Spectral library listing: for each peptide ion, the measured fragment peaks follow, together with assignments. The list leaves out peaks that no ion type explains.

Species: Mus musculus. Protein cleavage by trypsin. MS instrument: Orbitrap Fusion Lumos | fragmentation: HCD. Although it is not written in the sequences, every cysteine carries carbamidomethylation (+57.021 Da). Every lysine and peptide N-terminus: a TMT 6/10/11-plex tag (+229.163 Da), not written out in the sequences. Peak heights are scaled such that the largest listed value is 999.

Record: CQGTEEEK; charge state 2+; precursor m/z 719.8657
    230.170/999 <whole tag>
    376.275/406 <y1>
    1063.453/302 <b7>
    921.469/215 <y6>
    390.200/209 <b1>
    518.258/197 <b2>
    934.416/147 <b6>
    634.361/141 <y3>
Reliability: 98%

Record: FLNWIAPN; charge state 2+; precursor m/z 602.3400
    604.365/999 <b3>
    230.113/988 <y2>
    790.444/647 <b4>
    762.449/563 <a4>
    230.170/383 <whole tag>
    377.238/239 <b1>
    490.322/220 <b2>
    903.528/205 <b5>
    213.087/190 <y2-NH3>
    159.092/146 <immonium W>
    301.150/129 <y3>
    875.532/95 <a5>
    349.243/90 <a1>
    576.369/88 <a3>
    120.081/71 <immonium F>
    169.097/61 <internal AP>
    974.563/55 <b6>
    133.061/44 <y1>
    141.102/34 <internal AP-CO>
    462.327/26 <a2>
Reliability: 99%

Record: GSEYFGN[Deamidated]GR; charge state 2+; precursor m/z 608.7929
    232.140/999 <y2>
    985.445/376 <b7>
    503.266/359 <b3>
    666.329/339 <b4>
    230.170/241 <whole tag>
    175.119/146 <y1>
    638.334/145 <a4>
    475.271/130 <a3>
    714.319/125 <y6>
    215.114/115 <y2-NH3>
    813.396/100 <b5>
    158.092/88 <y1-NH3>
    870.419/77 <b6>
    785.402/76 <a5>
    374.223/62 <b2>
    287.191/58 <b1>
    120.081/50 <immonium F>
    930.395/46 <y8>
Reliability: 99%

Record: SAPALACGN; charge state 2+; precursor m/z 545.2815
    556.329/999 <b4>
    669.413/626 <b5>
    388.239/369 <b2>
    740.449/279 <b6>
    230.170/266 <whole tag>
    641.418/238 <a5>
    528.334/166 <a4>
    173.056/143 <y2-NH3>
    317.202/141 <b1>
    218.059/133 <internal CG>
    350.113/101 <y3>
    133.043/92 <immonium C(cam)>
    360.244/88 <a2>
    190.082/77 <y2>
    133.061/64 <y1>
    333.086/62 <y3-NH3>
    712.454/57 <a6>
    232.075/56 <internal AC>
    485.292/54 <b3>
    332.102/51 <y3-H2O>
    872.485/39 <a7>
    169.097/39 <internal AP>
    190.064/33 <internal CG-CO>
    289.207/30 <a1>
    900.480/28 <b7>
    204.080/24 <internal AC-CO>
    282.181/23 <internal PAL>
Reliability: 99%